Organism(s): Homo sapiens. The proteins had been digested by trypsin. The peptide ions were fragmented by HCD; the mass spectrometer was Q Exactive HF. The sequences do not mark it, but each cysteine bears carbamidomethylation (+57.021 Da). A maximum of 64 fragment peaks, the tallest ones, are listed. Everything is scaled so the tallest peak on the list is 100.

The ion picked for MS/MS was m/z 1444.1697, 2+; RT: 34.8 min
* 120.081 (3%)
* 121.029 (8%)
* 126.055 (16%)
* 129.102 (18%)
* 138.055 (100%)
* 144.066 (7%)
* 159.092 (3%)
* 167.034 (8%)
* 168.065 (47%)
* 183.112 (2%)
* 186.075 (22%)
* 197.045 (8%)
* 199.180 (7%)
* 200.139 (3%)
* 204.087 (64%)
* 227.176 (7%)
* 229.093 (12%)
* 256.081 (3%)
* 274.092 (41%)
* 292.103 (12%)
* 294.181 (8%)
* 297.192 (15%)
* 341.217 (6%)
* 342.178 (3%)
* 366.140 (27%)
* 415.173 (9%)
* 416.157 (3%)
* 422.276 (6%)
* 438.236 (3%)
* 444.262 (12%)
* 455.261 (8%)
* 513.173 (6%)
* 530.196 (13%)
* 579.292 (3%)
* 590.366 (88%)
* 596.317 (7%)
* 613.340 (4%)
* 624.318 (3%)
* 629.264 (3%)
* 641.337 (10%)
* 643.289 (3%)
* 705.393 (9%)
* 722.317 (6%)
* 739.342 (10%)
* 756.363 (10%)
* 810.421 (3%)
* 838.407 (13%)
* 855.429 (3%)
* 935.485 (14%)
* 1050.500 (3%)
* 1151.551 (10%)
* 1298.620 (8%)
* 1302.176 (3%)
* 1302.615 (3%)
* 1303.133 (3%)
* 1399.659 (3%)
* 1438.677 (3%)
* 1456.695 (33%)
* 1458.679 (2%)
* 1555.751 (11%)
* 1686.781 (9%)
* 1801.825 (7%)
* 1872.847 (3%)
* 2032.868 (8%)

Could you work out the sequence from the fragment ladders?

Given a precursor m/z of 1444.1697 and a charge of 2+, the neutral mass equals 2886.325 Da.

y series, C-terminal end first, starting from the mass of water plus a proton (19.018):
y2 294.181: +275.163 = possibly F + K (order not shown)
y3 422.276: +128.095 = K
y5 590.366: +168.090 = possibly A + P (order not shown)
y6 705.393: +115.027 = D
y8 935.485: +230.092 = possibly E + T, or M + V (order not shown)
y9 1050.500: +115.015 = D
y10 1151.551: +101.051 = T
y11 1298.620: +147.069 = F
y12 1399.659: +101.039 = T
y13 1456.695: +57.036 = G
y14 1555.751: +99.056 = V
y15 1686.781: +131.030 = M
y16 1801.825: +115.044 = D
y17 1872.847: +71.022 = A
y18 2032.868: +160.021 = C(+57.02)
Remaining mass between the last y ion and MH+: 854.46 = a gap of unknown composition

b series, N-terminal residue first, counted from a proton (1.007):
b2 227.176: +226.169 = a gap consistent with L/I + L/I
b3 341.217: +114.041 = N
b4 455.261: +114.044 = N
b5 641.337: +186.076 = W
b6 756.363: +115.026 = D
b7 855.429: +99.066 = V

Sequence with mass gaps: <gap 226.169>NNWDVCADMVGTFTD<gap 230.092>D<gap 168.090>K<gap 275.163>.

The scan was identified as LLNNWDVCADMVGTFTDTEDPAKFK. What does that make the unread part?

226.169 = LL (calculated 226.168)
230.092 = TE (calculated 230.090)
168.090 = PA (calculated 168.090)
275.163 = FK (calculated 275.163)
Peptide mass: 2886.320 Da (calculated).

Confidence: 99%
Fragment ions: imm. F = 120.081, y1-H2O = 129.102, imm. W = 159.092, a2 = 199.180, b2 = 227.176, y2 = 294.181, int(PAK) = 297.192, b3 = 341.217, int(LNN) = 342.178, int(NNW) = 415.173, int(NWD) = 416.157, y3 = 422.276, b4-NH3 = 438.236, int(PAKF) = 444.262, b4 = 455.261, int(NNWD) = 530.196, y5 = 590.366, a5 = 613.340, b5-NH3 = 624.318, b5 = 641.337, y6 = 705.393, b6-NH3 = 739.342, b6 = 756.363, b7-NH3 = 838.407, b7 = 855.429, y8 = 935.485, y9 = 1050.500, y10 = 1151.551, y11 = 1298.620, y12 = 1399.659, y13-H2O = 1438.677, y13 = 1456.695, y14 = 1555.751, y15 = 1686.781, y16 = 1801.825, y17 = 1872.847, y18 = 2032.868